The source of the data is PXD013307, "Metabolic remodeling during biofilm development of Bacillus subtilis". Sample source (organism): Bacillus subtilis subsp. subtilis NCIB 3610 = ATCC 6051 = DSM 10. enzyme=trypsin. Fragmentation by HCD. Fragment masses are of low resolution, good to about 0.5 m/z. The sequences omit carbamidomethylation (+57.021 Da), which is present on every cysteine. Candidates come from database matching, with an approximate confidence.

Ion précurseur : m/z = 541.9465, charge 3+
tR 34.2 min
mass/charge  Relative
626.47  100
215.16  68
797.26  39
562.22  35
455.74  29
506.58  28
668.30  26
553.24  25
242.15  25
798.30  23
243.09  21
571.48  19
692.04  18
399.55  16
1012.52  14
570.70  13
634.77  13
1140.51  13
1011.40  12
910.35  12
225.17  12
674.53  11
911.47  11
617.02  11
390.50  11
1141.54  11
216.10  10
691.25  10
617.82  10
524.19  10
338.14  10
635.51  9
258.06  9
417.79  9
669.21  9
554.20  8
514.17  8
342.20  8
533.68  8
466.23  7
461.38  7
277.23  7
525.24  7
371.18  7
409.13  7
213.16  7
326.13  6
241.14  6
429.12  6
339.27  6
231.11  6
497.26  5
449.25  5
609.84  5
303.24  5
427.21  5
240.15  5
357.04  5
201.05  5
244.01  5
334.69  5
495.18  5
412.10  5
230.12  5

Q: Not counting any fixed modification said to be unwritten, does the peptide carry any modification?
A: Negative.

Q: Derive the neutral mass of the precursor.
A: 1622.818 Da; that is (m/z − 1.00728) times 3.

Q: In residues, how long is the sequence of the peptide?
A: Residue count: 13.

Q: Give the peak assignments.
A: [(303.24, "y2 +KR"), (553.24, "y4 +SY"), (277.23, "y4²⁺"), (668.30, "y5 +D"), (334.69, "y5²⁺"), (797.26, "y6 +E"), (399.55, "y6²⁺"), (910.35, "y7 +I"), (455.74, "y7²⁺"), (1011.40, "y8 +T"), (506.58, "y8²⁺"), (1140.51, "y9 +E"), (634.77, "y10²⁺ +Q"), (691.25, "y11²⁺ +L"), (449.25, "y3-NH3"), (497.26, "y8-H2O²⁺"), (215.16, "a2"), (338.14, "b3-H2O or y8³⁺"), (562.22, "y9-H2O²⁺ or y9-NH3²⁺"), (570.70, "y9²⁺ or b10-H2O²⁺"), (554.20, "y4 M+1"), (669.21, "y5 M+1"), (798.30, "y6 M+1"), (1141.54, "y9 M+1")]

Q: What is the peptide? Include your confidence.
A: EILQETIEDSYKR [0.99]

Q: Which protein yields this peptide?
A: Uncharacterized protein YdcI (ydcI, O31489), residues 267 to 279.

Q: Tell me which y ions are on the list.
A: y2, y4, y5, y6, y7, y8, y9, y10 and y11.

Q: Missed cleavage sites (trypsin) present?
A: 1 found, after K12.